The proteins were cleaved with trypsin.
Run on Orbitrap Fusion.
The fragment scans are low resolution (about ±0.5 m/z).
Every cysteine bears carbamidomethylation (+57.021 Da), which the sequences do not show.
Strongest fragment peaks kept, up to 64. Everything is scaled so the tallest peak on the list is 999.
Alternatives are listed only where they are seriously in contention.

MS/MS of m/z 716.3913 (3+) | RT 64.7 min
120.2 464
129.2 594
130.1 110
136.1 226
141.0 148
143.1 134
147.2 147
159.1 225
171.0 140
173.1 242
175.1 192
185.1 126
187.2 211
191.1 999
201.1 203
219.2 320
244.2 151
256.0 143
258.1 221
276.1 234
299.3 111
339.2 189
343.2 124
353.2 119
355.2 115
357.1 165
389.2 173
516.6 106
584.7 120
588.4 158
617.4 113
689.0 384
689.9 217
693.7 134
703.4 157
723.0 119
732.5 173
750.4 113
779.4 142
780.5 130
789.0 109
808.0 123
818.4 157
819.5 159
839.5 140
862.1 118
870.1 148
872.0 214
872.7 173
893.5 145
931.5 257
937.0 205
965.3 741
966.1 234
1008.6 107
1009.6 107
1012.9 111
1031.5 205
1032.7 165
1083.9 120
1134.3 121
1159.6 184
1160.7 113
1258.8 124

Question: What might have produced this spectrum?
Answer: AFGESVGLKVEVLDDKALEK, 0.99

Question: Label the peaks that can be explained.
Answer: {"imm(F)": 120.2, "y1-H2O": 129.2, "y1": 147.2, "a2": 191.1, "b2-H2O": 201.1, "b2": 219.2, "b3-H2O or y2-H2O": 258.1, "y2 or b3": 276.1, "y3": 389.2, "y5": 588.4, "y6": 703.4, "b14++": 723.0, "y13++": 750.4, "y14++": 779.4, "y7": 818.4, "y16++": 872.0, "y8": 931.5, "y17++ or b18++": 937.0, "y18++": 965.3, "y10": 1159.6, "y10 isotope": 1160.7, "y11": 1258.8}

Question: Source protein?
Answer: Probable cytosol aminopeptidase (pepA, A0R069), residues 225 to 244.

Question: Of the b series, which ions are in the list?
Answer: b2 and b14.